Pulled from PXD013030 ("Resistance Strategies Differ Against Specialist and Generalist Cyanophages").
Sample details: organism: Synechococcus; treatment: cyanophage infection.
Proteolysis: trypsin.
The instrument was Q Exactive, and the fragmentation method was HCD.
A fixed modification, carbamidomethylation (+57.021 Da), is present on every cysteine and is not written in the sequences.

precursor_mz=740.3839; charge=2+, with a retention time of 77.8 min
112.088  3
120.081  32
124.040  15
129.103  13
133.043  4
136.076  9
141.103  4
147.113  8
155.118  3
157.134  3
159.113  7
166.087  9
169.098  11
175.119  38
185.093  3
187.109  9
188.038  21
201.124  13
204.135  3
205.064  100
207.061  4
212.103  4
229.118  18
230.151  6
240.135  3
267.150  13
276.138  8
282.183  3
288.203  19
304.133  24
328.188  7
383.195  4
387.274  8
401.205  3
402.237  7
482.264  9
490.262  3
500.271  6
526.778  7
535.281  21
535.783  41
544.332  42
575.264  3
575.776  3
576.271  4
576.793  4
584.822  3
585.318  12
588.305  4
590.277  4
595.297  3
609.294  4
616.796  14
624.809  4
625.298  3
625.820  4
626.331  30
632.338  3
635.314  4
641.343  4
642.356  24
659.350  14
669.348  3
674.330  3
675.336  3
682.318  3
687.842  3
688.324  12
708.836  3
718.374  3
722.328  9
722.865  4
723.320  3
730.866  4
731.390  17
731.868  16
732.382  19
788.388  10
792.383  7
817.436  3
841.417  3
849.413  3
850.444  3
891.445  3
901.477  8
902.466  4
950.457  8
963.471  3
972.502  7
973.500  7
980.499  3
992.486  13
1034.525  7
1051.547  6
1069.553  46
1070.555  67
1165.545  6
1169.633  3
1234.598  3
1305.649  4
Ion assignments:
mz,ion
175.119,y1
544.332,y4
659.350,y5
817.436,y7
980.499,y8
1051.547,y9
576.793,y10^2
626.331,y11^2
229.118,b2
328.188,b3
500.271,b5
1305.649,b12
963.471,y8-NH3
1234.598,y11-NH3
482.264,b5-H2O
201.124,a2
731.390,prec-H2O^2
731.868,prec-NH3^2
401.205,int(EVTA)
112.088,imm(R-NH3)
136.076,imm(Y)
Sequences that fit:
1) VEVTAYSAN(deam)NVRR	very likely, 95%
Modifications: deamidation on N9; Precursor mass error: +3.7 ppm; Explained intensity: 24%; Cleavages seen: 8 of 12; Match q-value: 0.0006; Observed mass: 1478.753 Da